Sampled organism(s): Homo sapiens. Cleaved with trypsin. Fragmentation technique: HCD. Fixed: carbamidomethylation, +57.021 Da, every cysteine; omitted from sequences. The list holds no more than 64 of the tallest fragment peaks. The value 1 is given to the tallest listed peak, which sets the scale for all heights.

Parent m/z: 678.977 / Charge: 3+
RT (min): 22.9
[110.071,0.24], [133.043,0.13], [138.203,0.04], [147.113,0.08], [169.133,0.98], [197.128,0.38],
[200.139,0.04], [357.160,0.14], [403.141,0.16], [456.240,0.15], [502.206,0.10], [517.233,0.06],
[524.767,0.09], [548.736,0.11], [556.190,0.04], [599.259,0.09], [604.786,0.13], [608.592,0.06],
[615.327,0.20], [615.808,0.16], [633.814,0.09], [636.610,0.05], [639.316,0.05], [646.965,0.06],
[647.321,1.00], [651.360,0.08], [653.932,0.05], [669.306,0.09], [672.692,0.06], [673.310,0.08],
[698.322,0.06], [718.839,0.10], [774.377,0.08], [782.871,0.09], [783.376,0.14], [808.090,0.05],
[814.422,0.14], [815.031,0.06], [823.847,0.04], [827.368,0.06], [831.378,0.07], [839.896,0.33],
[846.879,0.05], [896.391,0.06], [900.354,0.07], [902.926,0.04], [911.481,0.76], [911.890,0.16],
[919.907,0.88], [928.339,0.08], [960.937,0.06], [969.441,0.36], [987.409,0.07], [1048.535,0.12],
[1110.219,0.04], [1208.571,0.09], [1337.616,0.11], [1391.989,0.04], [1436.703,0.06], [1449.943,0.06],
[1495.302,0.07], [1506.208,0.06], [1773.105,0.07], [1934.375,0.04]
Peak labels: {"147.113": "y1", "651.360": "y5", "814.422": "y6", "911.481": "y7", "456.240": "y7^2", "1048.535": "y8", "524.767": "y8^2", "1208.571": "y9", "604.786": "y9^2", "1337.616": "y10", "669.306": "y10^2", "718.839": "y11^2", "782.871": "y12^2", "839.896": "y13^2", "919.907": "y14^2", "969.441": "y15^2", "197.128": "b2", "357.160": "b3", "599.259": "b5", "698.322": "b6", "827.368": "b7", "987.409": "b8", "831.378": "y13-NH3^2", "960.937": "y15-NH3^2", "169.133": "a2", "673.310": "precursor-NH3^3", "403.141": "internal CNQ", "502.206": "internal VCNQ", "110.071": "H immonium", "133.043": "C(cam) immonium", "783.376": "y12^2 M+1"}
Leading candidate: PVCNQVECHPYFNRSK - very high
Modified residues: only the fixed ones; Elemental formula: C87H131N27O26S2; Calculated mass: 2033.9200 Da; Bonds covered: 12 of 15; Observed mass: 2033.909 Da